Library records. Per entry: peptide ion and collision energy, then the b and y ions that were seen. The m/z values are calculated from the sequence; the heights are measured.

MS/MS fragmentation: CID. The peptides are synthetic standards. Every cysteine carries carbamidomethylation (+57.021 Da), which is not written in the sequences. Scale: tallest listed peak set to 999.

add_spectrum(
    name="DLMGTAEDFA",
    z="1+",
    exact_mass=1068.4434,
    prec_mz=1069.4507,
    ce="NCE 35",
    peaks={518.23: (20, "b5"), 552.23: (20, "y5"), 589.27: (60, "b6"), 653.28: (20, "y6"), 710.30: (80, "y7"), 718.31: (120, "b7"), 833.33: (260, "b8"), 841.34: (150, "y8"), 954.42: (20, "y9"), 980.40: (999, "b9")}
)

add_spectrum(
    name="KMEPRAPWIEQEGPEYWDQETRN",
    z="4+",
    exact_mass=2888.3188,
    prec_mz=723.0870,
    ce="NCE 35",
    peaks={289.16: (53, "y2"), 390.21: (210, "y3"), 474.71: (53, "y7^2"), 519.25: (158, "y4"), 555.30: (53, "b9^2"), 556.24: (105, "y8^2"), 593.62: (263, "b15^3"), 647.31: (158, "y5"), 647.98: (579, "b16^3"), 683.85: (53, "b11^2"), 710.00: (315, "b17^3"), 748.37: (473, "b12^2"), 762.34: (315, "y6"), 776.88: (315, "b13^2"), 791.03: (368, "b19^3"), 834.05: (421, "b20^3"), 867.73: (368, "b21^3"), 889.93: (789, "b15^2"), 890.87: (263, "y14^2"), 948.42: (158, "y7"), 971.46: (999, "b16^2"), 1064.50: (210, "b17^2"), 1122.01: (158, "b18^2")}
)

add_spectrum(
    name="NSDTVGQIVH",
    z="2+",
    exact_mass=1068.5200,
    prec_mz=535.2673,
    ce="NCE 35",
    peaks={156.08: (30, "y1"), 202.08: (140, "b2"), 255.15: (50, "y2"), 317.11: (70, "b3"), 368.23: (170, "y3"), 377.22: (20, "y7^2"), 418.16: (190, "b4"), 434.73: (90, "y8^2"), 478.25: (110, "y9^2"), 496.29: (100, "y4"), 517.23: (500, "b5"), 553.31: (999, "y5"), 574.25: (40, "b6"), 652.38: (310, "y6"), 702.31: (70, "b7"), 753.43: (240, "y7"), 815.39: (40, "b8"), 868.45: (290, "y8"), 914.46: (40, "b9")}
)

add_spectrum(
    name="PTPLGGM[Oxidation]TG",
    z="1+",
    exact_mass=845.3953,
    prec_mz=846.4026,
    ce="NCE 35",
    peaks={409.24: (50, "b4"), 438.17: (20, "y5"), 466.27: (20, "b5"), 523.29: (20, "b6"), 648.30: (999, "y7"), 670.32: (70, "b7"), 749.35: (30, "y8"), 771.37: (60, "b8")}
)

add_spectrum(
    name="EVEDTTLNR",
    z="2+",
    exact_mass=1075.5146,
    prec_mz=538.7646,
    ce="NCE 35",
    peaks={175.12: (120, "y1"), 229.12: (100, "b2"), 289.16: (689, "y2"), 302.67: (10, "y5^2"), 358.16: (40, "b3"), 402.25: (709, "y3"), 424.71: (230, "y7^2"), 473.19: (40, "b4"), 474.24: (30, "y8^2"), 503.29: (999, "y4"), 574.24: (50, "b5"), 604.34: (460, "y5"), 675.28: (40, "b6"), 719.37: (579, "y6"), 788.37: (30, "b7"), 848.41: (460, "y7"), 902.41: (20, "b8")}
)

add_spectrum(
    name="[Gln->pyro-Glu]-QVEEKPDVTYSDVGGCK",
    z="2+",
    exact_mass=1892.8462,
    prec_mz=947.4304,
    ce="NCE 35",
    peaks={340.15: (10, "b3"), 364.16: (10, "y3"), 421.19: (50, "y4"), 469.19: (10, "b4"), 520.25: (160, "y5"), 597.29: (10, "b5"), 635.28: (40, "y6"), 649.29: (20, "y12^2"), 694.34: (20, "b6"), 713.34: (140, "y13^2"), 722.31: (70, "y7"), 777.86: (60, "y14^2"), 809.37: (70, "b7"), 842.38: (20, "y15^2"), 885.38: (100, "y8"), 908.44: (60, "b8"), 986.42: (220, "y9"), 1009.48: (20, "b9"), 1085.49: (130, "y10"), 1200.52: (40, "y11"), 1297.57: (999, "y12"), 1374.61: (160, "b12"), 1425.67: (10, "y13"), 1473.67: (20, "b13")}
)

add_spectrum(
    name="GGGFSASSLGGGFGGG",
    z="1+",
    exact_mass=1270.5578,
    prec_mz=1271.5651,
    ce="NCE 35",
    peaks={394.17: (57, "y5"), 406.17: (38, "b5"), 451.19: (75, "y6"), 508.22: (377, "y7"), 621.30: (547, "y8"), 651.27: (38, "b8"), 708.33: (452, "y9"), 764.36: (396, "b9"), 795.36: (792, "y10"), 821.38: (283, "b10"), 866.40: (415, "y11"), 878.40: (207, "b11"), 935.42: (245, "b12"), 953.43: (603, "y12"), 1082.49: (999, "b13"), 1100.50: (94, "y13"), 1139.51: (584, "b14"), 1157.52: (339, "y14"), 1196.53: (547, "b15"), 1214.54: (302, "y15")}
)

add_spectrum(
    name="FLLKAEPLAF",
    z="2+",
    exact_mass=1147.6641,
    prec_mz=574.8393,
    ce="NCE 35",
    peaks={166.09: (50, "y1"), 237.12: (140, "y2"), 261.16: (90, "b2"), 374.24: (30, "b3"), 400.24: (30, "b7^2"), 447.26: (340, "y4"), 456.78: (130, "b8^2"), 492.30: (999, "b9^2"), 502.34: (60, "b4"), 647.34: (30, "y6"), 702.42: (380, "b6"), 775.43: (60, "y7"), 799.47: (20, "b7"), 888.52: (260, "y8"), 912.56: (430, "b8"), 983.59: (509, "b9")}
)

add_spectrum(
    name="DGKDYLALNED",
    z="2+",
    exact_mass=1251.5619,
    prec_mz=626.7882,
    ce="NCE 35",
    peaks={263.09: (100, "y2"), 301.15: (20, "b3"), 377.13: (450, "y3"), 416.18: (50, "b4"), 438.73: (20, "b8^2"), 490.21: (400, "y4"), 495.75: (110, "b9^2"), 560.27: (999, "b10^2"), 561.25: (500, "y5"), 569.27: (30, "y10^2"), 579.24: (140, "b5"), 674.34: (180, "y6"), 692.33: (589, "b6"), 763.36: (609, "b7"), 837.40: (30, "y7"), 876.45: (999, "b8"), 952.43: (20, "y8"), 990.49: (230, "b9")}
)

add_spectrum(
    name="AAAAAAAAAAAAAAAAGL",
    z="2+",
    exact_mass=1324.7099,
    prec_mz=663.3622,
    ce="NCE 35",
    peaks={189.12: (40, "y2"), 214.12: (30, "b3"), 260.16: (120, "y3"), 285.16: (50, "b4"), 331.20: (130, "y4"), 356.19: (120, "b5"), 402.23: (120, "y5"), 427.23: (190, "b6"), 473.27: (210, "y6"), 498.27: (320, "b7"), 544.31: (270, "y7"), 569.30: (999, "b8"), 615.35: (400, "y8"), 640.34: (500, "b9"), 686.38: (300, "y9"), 711.38: (529, "b10"), 757.42: (250, "y10"), 782.42: (460, "b11"), 828.46: (140, "y11"), 853.45: (410, "b12"), 899.49: (100, "y12"), 924.49: (350, "b13"), 970.53: (50, "y13"), 995.53: (320, "b14"), 1041.57: (30, "y14"), 1066.56: (430, "b15"), 1112.61: (60, "y15"), 1137.60: (420, "b16"), 1194.62: (40, "b17")}
)

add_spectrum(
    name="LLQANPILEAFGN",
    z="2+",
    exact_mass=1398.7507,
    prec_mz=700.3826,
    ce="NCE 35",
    peaks={227.18: (20, "b2"), 337.15: (260, "y3"), 355.23: (60, "b3"), 408.19: (410, "y4"), 426.27: (80, "b4"), 537.23: (759, "y5"), 540.31: (569, "b5"), 637.37: (70, "b6"), 650.31: (539, "y6"), 750.45: (420, "b7"), 763.40: (30, "y7"), 860.45: (999, "y8"), 863.53: (789, "b8"), 974.49: (190, "y9"), 992.58: (639, "b9"), 1045.53: (100, "y10"), 1063.61: (539, "b10"), 1173.59: (20, "y11"), 1210.68: (539, "b11"), 1267.70: (160, "b12")}
)

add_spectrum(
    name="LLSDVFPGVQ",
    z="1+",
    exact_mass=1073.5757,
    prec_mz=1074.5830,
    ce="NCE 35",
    peaks={400.22: (769, "y4"), 528.30: (10, "b5"), 547.29: (280, "y5"), 646.36: (30, "y6"), 675.37: (100, "b6"), 761.38: (10, "y7"), 772.42: (20, "b7"), 829.45: (70, "b8"), 848.41: (20, "y8"), 928.51: (999, "b9")}
)

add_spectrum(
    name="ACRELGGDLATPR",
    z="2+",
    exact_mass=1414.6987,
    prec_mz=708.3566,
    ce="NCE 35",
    peaks={272.17: (60, "y2"), 372.68: (10, "b7^2"), 373.22: (30, "y3"), 388.18: (50, "b3"), 444.26: (30, "y4"), 486.73: (10, "b9^2"), 517.22: (30, "b4"), 522.25: (20, "b10^2"), 557.34: (929, "y5"), 592.82: (40, "y11^2"), 621.30: (20, "b12^2"), 630.30: (40, "b5"), 672.37: (70, "y6"), 687.32: (270, "b6"), 729.39: (30, "y7"), 744.35: (20, "b7"), 786.41: (140, "y8"), 859.37: (999, "b8"), 899.49: (100, "y9"), 972.46: (30, "b9"), 1028.54: (110, "y10"), 1043.49: (100, "b10"), 1144.54: (120, "b11"), 1241.59: (20, "b12")}
)